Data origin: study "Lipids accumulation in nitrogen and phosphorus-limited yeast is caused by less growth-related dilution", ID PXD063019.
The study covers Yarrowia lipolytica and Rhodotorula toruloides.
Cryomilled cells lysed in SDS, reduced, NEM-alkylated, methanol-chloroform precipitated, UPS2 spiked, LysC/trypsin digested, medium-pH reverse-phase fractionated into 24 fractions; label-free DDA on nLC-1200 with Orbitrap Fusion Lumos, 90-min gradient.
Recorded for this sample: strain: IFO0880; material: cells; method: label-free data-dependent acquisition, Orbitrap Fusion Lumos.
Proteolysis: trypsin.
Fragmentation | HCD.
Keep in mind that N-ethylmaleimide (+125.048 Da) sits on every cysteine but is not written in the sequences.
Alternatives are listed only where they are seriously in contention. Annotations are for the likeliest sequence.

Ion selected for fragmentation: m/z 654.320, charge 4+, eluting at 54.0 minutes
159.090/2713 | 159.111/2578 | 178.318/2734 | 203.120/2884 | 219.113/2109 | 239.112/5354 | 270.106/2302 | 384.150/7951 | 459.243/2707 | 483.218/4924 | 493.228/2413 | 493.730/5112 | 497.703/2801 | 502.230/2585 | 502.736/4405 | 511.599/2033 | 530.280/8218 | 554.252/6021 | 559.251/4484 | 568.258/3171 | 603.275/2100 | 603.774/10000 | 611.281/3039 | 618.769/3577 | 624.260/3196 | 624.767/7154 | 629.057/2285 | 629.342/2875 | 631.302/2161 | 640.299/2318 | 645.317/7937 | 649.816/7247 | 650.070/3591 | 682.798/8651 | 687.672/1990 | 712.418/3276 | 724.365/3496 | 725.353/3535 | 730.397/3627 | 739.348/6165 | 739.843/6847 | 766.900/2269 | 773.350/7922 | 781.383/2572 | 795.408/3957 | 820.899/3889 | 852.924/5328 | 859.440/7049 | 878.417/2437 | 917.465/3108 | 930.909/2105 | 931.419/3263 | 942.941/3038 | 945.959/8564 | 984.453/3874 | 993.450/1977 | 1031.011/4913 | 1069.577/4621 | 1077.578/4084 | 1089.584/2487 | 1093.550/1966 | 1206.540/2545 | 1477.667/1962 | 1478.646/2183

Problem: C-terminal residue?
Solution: It is arginine (R).

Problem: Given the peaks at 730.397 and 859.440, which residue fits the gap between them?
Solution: With a residue mass of 129.043, glutamate (E) matches the gap of 129.043.

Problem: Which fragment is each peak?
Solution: y3 459.243, y4 530.280, y5 629.342, y6 730.397, y7 859.440, y9 1069.577, y13 2+ 766.900, y13 3+ 511.599, y14 2+ 795.408, y15 2+ 852.924, y16 2+ 917.465, y17 2+ 945.959, y19 2+ 1031.011, y19 3+ 687.672, y23 4+ 629.057, b2 239.112, b5 554.252, b6 611.281, b7 724.365, b8 781.383, b15 2+ 773.350, b17 2+ 878.417, b18 2+ 942.941, b19 2+ 993.450, b19-H2O 2+ 984.453, precursor-H2O 4+ 649.816, precursor-NH3 4+ 650.070, internal DGP 270.106

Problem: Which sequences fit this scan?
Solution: THDSIGLGEDGPTHQPIETVAHFR (prob. 99%)